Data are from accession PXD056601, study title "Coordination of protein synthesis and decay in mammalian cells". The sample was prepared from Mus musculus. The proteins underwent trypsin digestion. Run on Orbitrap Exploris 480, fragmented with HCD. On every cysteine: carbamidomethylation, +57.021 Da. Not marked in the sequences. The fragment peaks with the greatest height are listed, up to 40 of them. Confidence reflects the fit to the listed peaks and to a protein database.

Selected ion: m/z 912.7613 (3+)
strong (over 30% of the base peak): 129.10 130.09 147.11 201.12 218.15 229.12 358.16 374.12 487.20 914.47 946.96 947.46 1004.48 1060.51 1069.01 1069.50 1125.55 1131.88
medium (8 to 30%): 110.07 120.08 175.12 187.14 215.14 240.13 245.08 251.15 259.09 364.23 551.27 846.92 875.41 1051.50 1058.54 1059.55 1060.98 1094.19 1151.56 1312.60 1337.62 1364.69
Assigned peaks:
129.10: y(1)-H2O
130.09: y(1)-NH3
147.11: y(1)
201.12: a(2)
218.15: y(2)
229.12: b(2)
245.08: internal DE
259.09: internal EE
358.16: b(3)
374.12: internal DEE
487.20: b(4)
551.27: y(5)
846.92: y(15)++
946.96: y(17)++
947.46: y(17)++ M+1
1004.48: y(18)++
1069.01: y(19)++
1069.50: y(19)++ M+1
1125.55: y(20)++
1151.56: y(10)
1337.62: y(12)
Leading candidate: LDEELEDAEKNLGESEIRDAMMAK
Match probability: 0.99
Other candidates: none found
Mods: none
Matched intensity: 66%
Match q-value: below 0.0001
From protein: 26S proteasome non-ATPase regulatory subunit 6 (Psmd6, Q99JI4)
Location: 84-107
Observed mass: 2735.262 Da
Stretches of unproven order: L1-D2, A8-E9, K10-L12, G13-E14, S15-D19, A20-M22